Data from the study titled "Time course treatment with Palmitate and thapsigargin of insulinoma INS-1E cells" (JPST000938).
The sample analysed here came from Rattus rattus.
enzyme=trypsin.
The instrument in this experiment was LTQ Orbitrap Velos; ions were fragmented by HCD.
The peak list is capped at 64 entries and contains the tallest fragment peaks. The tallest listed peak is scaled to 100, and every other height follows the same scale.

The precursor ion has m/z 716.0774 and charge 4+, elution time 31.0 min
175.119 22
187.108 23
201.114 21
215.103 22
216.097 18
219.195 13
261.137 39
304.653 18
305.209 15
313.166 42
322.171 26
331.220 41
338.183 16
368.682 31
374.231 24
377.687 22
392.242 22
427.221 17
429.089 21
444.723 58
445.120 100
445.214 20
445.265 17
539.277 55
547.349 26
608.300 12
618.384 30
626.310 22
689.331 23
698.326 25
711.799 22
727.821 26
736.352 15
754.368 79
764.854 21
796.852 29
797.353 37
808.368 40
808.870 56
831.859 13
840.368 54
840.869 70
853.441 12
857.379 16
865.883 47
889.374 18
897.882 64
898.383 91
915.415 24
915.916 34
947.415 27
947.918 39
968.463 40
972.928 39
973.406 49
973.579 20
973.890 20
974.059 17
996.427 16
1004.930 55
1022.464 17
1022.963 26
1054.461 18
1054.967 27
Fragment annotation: 175.12 (y_1), 305.21 (intact tag), 331.22 (y_2), 392.24 (b_1), 539.28 (b_2), 608.30 (b_3-H2O), 626.31 (b_3), 689.33 (y_5), 711.80 (y_11(2+)), 736.35 (b_4-H2O), 754.37 (b_4), 764.85 (y_13-CH4SO(2+)), 796.85 (y_13(2+)), 797.35 (y_13(2+) M+1), 808.37 (y_14-CH4SO(2+)), 808.87 (y_14-CH4SO(2+) M+1), 831.86 (y_14-NH3(2+)), 840.37 (y_14(2+)), 840.87 (y_14(2+) M+1), 853.44 (b_5), 865.88 (y_15-CH4SO(2+)), 889.37 (y_15-NH3(2+)), 897.88 (y_15(2+)), 898.38 (y_15(2+) M+1), 915.42 (y_16-CH4SO(2+)), 915.92 (y_16-CH4SO(2+) M+1), 947.42 (y_16(2+)), 947.92 (y_16(2+) M+1), 968.46 (b_6), 972.93 (y_17-CH4SO(2+)), 1004.93 (y_17(2+)), 1022.46 (y_18-CH4SO(2+)), 1022.96 (y_18-CH4SO(2+) M+1), 1054.46 (y_18(2+)), 1054.97 (y_18(2+) M+1)
Candidate: [iTRAQ8plex]-SM[Oxidation]SQVDVDSGIENM[Oxidation]EVDENDRR
Confidence: confident, 99%
Competing matches: none in contention
Modifications: an iTRAQ 8-plex tag on the N-terminus, oxidation on M2 and oxidation on M14
Chemical formula: C105[13C]7H185N34[15N]O48S2
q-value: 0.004
Residues whose order the peaks leave open: G10-I11, E12-D17, E18-D20